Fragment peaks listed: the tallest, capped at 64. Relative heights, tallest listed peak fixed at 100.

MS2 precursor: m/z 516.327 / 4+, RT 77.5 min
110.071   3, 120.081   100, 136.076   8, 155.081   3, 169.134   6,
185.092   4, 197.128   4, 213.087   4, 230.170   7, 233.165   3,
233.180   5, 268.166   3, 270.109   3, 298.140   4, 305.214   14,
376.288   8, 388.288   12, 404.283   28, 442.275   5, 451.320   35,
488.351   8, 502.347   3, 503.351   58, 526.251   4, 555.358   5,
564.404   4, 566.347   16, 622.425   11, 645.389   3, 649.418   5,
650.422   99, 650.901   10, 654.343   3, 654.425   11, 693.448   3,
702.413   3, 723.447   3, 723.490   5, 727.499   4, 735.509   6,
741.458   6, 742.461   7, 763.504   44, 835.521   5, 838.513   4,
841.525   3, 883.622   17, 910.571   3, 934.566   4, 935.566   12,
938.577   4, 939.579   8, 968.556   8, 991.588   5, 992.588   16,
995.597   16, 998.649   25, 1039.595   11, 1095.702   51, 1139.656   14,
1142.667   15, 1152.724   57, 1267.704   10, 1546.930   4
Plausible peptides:
1) [TMTpro]-VVFIFGPDK[TMTpro]K[TMTpro]	0.99
Elemental formula: C81[13C]21H163N15[15N]6O22
Calculated monoisotopic mass: 2061.2808 Da
Bond coverage: 9 of 9
Observed mass: 2061.279 Da
Residues whose order the peaks leave open: none
Assignments: 120.081 imm F, 155.081 internal GP, 185.092 internal PD-CO, 213.087 internal PD, 270.109 internal GPD, 305.214 intact tag, 376.288 a1, 404.283 b1, 451.320 y1, 503.351 b2, 622.425 a3, 645.389 internal PDK[TMTpro], 650.422 b3, 702.413 internal GPDK[TMTpro], 735.509 a4, 763.504 b4, 883.622 y2, 910.571 b5, 998.649 y3, 1095.702 y4, 1152.724 y5

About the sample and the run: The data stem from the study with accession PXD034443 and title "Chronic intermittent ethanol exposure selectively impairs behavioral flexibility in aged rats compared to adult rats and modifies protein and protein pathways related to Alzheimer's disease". The biological material was derived from Rattus norvegicus. The peptides result from digestion with trypsin. Spectrometer: Q Exactive HF.